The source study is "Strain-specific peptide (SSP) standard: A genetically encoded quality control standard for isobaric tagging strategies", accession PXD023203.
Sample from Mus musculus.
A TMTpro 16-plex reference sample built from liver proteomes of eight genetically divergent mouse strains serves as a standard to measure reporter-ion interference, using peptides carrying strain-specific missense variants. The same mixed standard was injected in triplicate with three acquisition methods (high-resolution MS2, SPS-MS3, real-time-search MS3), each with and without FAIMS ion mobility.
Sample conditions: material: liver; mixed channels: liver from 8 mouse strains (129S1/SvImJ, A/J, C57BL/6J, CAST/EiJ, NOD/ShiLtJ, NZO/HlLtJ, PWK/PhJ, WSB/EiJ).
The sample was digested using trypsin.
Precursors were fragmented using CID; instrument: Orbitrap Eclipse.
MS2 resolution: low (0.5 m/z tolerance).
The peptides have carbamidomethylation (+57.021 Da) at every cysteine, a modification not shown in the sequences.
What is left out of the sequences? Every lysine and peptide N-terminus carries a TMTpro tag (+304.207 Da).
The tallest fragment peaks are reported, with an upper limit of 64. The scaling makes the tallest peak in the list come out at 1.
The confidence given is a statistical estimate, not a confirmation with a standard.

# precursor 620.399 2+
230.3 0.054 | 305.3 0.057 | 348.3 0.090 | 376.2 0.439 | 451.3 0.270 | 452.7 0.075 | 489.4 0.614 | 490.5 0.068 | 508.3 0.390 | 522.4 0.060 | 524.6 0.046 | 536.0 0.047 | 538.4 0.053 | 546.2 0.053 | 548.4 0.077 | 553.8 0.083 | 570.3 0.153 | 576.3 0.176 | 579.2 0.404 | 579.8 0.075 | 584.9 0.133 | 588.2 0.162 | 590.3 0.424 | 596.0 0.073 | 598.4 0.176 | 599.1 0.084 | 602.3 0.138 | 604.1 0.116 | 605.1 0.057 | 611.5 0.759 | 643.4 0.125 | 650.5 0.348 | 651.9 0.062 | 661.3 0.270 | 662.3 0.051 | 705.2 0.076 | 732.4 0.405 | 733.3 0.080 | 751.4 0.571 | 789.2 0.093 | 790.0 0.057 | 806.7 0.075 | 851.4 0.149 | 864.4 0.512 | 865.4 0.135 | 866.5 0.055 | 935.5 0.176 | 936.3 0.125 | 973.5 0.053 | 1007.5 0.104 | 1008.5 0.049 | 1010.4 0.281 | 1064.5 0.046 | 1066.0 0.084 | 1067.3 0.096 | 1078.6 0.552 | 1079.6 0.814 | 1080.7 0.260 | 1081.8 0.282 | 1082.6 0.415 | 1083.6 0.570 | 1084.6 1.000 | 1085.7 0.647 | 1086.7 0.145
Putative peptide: ALTAAGK
Probability correct: 0.99
PTMs: only the fixed ones
Elemental formula: C43[13C]14H100N10[15N]4O15
Calculated mass: 1238.7844 Da
Share of listed intensity explained: 42%
Cleavages seen: 6 of 6
Neutral mass: 1238.783 Da
Order taken from the database: none
Assignments: 348.3 is a1+, 376.2 is b1+, 451.3 is y1+, 489.4 is b2+, 490.5 is b2+ isotope, 508.3 is y2+, 579.2 is y3+, 590.3 is b3+, 611.5 is precursor-H2O++, 643.4 is b4-H2O+, 650.5 is y4+, 661.3 is b4+, 662.3 is b4+ isotope, 732.4 is b5+, 733.3 is b5+ isotope, 751.4 is y5+, 864.4 is y6+, 865.4 is y6+ isotope